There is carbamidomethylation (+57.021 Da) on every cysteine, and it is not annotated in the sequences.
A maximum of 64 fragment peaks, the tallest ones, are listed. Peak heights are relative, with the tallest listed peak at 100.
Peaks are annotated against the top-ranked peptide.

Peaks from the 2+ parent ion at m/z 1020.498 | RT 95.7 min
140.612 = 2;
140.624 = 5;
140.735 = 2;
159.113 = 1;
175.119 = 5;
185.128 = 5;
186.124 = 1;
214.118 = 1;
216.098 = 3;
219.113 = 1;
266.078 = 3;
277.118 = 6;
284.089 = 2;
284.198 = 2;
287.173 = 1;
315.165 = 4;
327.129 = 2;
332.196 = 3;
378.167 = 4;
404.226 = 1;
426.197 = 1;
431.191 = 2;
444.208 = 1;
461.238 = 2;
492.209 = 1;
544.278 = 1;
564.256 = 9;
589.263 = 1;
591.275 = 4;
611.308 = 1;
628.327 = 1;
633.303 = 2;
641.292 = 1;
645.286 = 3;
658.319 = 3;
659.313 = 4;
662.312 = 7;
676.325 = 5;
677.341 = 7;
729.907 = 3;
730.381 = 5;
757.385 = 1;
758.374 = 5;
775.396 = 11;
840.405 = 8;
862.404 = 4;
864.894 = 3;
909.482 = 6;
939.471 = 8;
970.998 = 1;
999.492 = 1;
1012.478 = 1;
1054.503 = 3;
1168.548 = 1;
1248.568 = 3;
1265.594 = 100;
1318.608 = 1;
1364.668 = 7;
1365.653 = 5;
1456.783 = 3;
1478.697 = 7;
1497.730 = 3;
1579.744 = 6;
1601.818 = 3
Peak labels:
- y1, 175.119
- y3, 404.226
- y4, 564.256
- y5, 677.341
- y6, 840.405
- y7, 939.471
- y8, 1054.503
- y9, 1168.548
- y10, 1265.594
- y10^2, 633.303
- y11, 1364.668
- y12, 1478.697
- y13, 1579.744
- b2, 185.128
- b3, 332.196
- b4, 461.238
- b6, 676.325
- b7, 775.396
- y10-NH3, 1248.568
- b5-H2O, 544.278
- b6-H2O, 658.319
- b6-NH3, 659.313
- b7-H2O, 757.385
- b7-NH3, 758.374
- internal NV-CO, 186.124
- internal NV, 214.118
- internal TN, 216.098
- internal AF, 219.113
- internal FE, 277.118
- internal TNV, 315.165
- internal PND, 327.129
- internal FET, 378.167
- internal VPND, 426.197
- internal ETNV, 444.208
- internal FETN, 492.209
- internal PNDVY, 589.263
Rank 1: IAFETNVPNDVYICTQR (prob. 99%)
Modified residues: only the fixed ones
Explained intensity: 75%
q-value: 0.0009
Protein's organism: Nematostella vectensis
Measured neutral mass: 2038.981 Da
Residues whose order the peaks leave open: I1-A2, T15-Q16

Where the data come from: The sample material stems from Nematostella vectensis. The proteins underwent trypsin digestion. Instrument = Q Exactive; fragmentation = HCD.